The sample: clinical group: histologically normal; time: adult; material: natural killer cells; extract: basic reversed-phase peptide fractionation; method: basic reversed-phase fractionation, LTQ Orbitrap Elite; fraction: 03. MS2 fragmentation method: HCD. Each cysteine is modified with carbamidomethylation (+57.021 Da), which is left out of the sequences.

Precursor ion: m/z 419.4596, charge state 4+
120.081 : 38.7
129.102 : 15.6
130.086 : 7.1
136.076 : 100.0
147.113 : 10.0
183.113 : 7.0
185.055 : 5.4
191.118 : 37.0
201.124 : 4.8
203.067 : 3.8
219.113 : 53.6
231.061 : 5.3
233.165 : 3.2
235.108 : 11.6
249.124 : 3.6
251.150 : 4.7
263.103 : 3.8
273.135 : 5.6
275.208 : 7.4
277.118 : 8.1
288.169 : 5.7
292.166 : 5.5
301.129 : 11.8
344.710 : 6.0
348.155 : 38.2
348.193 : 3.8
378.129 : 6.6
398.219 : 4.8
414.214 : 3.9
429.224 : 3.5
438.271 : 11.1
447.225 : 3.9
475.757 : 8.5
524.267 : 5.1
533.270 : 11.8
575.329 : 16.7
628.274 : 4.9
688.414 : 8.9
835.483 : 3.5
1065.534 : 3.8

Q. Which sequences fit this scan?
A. AFEVYDDFLHYKK
Est. probability: 99%

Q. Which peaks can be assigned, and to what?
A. 120.08 immonium F, 129.10 y1-H2O, 130.09 y1-NH3, 136.08 immonium Y, 147.11 y1, 191.12 a2, 203.07 internal DD-CO, 219.11 b2, 231.06 internal DD, 235.11 internal DF-CO, 249.12 internal FE-CO, 251.15 internal LH, 263.10 internal DF, 273.14 internal HY-CO, 275.21 y2, 277.12 internal FE, 288.17 y4^2, 292.17 internal YK, 301.13 internal HY, 344.71 y5^2, 348.16 b3, 378.13 internal DDF, 398.22 internal FLH, 414.21 internal LHY, 429.22 internal HYK, 438.27 y3, 447.23 b4, 475.76 y7^2, 524.27 y8-H2O^2, 533.27 y8^2, 575.33 y4, 688.41 y5, 835.48 y6, 1065.53 y8